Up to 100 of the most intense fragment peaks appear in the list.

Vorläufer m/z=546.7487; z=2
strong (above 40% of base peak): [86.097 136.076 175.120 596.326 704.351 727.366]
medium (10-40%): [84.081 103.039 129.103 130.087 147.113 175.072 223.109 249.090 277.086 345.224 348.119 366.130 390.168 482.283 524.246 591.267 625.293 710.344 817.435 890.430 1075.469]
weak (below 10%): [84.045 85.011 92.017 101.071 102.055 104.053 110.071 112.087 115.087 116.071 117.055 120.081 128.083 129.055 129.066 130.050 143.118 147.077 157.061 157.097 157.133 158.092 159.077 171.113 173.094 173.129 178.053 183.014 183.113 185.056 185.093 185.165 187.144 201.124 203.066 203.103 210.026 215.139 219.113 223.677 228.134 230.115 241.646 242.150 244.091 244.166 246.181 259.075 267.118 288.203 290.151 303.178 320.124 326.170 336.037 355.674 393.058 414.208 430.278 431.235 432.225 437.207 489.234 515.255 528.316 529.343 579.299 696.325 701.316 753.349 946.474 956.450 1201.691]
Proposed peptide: DSYMNHGLR
Match probability: 0.99
Chemical formula: C45H69N15O15S | Precursor error: +0.9 ppm | Bonds covered: 8 of 8 | Protein: Phosphatidylethanolamine N-methyltransferase (CHO2, P05374) | Position in protein: 720-728 | Species: Saccharomyces cerevisiae | Neutral mass: 1091.483 Da | Residues whose order the peaks leave open: none
Peak labels:
ion	m/z
immonium L/I	86.097
immonium M	104.053
immonium H	110.071
immonium R-NH3	112.087
immonium Y	136.076
internal GL-CO	143.118
y1-NH3	158.092
internal GL	171.113
a2	175.072
y1	175.120
b2-H2O	185.056
b2	203.066
y4 2+	241.646
y2	288.203
y5-NH3 2+	290.151
y3	345.224
b3-H2O	348.119
y6-NH3 2+	355.674
b3	366.130
y7-NH3 2+	437.207
y4	482.283
y8 2+	489.234
y5-NH3	579.299
y5	596.326
y6-NH3	710.344
y6	727.366
y7	890.430

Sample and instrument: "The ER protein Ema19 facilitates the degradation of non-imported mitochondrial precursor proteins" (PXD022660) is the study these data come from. The study's record names Chlamydomonas reinhardtii and Saccharomyces cerevisiae. Conditions of this sample: material: cell lysate; medium: full medium with 2% glucose; extract: GFP-Trap co-immunoprecipitation, on-bead tryptic digest. Digestion of the proteins employed trypsin. Mass spectrometer: Q Exactive HF. Fragments with a clear isotope pattern were recalculated as singly charged ions.